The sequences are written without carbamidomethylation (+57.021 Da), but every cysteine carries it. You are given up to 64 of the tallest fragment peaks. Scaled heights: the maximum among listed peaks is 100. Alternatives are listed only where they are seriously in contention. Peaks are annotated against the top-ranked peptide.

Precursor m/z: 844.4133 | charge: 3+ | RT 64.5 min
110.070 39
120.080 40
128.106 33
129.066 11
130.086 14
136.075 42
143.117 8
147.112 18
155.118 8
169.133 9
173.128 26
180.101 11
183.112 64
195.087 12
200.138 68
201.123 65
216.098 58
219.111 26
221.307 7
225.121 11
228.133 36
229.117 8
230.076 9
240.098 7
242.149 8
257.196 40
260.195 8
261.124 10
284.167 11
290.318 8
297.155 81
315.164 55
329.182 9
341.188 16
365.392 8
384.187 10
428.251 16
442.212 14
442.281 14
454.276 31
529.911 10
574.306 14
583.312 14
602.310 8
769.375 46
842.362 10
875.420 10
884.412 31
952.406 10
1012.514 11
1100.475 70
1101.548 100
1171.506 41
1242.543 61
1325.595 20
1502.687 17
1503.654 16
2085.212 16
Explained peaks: 147.11 (y1+); 284.17 (y2+); 341.19 (y3+); 454.28 (y4+); 583.31 (y5+); 769.38 (y7+); 884.41 (y8+); 1100.48 (y10+); 1171.51 (y11+); 1242.54 (y12+); 1502.69 (y14+); 201.12 (b2+); 315.16 (b3+); 428.25 (b4+); 602.31 (b6+); 130.09 (y1-NH3+); 1325.60 (y13-CH4SO+); 183.11 (b2-H2O+); 297.16 (b3-H2O+); 1012.51 (b11-NH3+); 173.13 (a2+); 195.09 (internal GH); 200.14 (internal NL-CO); 216.10 (internal TN); 228.13 (internal NL); 261.12 (internal LM[Oxidation]); 329.18 (internal TNL); 110.07 (Imm-H)
Proposed peptides:
#1 VTNLSSSGLGILM[Oxidation]AASEDGEELGHK	0.99
PTMs: oxidation on M13
Monoisotopic mass: 2530.2221 Da
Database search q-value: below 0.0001
Source protein: Anti-sigma factor antagonist (HMPREF9195_01704, A0AA87NPH5)
Position in protein: 51-75
Order taken from the database: V1-T2, S7-I11, L12-M13, S16-E17, G19-E20

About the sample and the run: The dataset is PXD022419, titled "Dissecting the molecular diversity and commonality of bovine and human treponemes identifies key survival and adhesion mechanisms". Sample conditions: material: cell pellet. Proteins were subjected to digestion with trypsin. The instrument in this experiment was Q Exactive.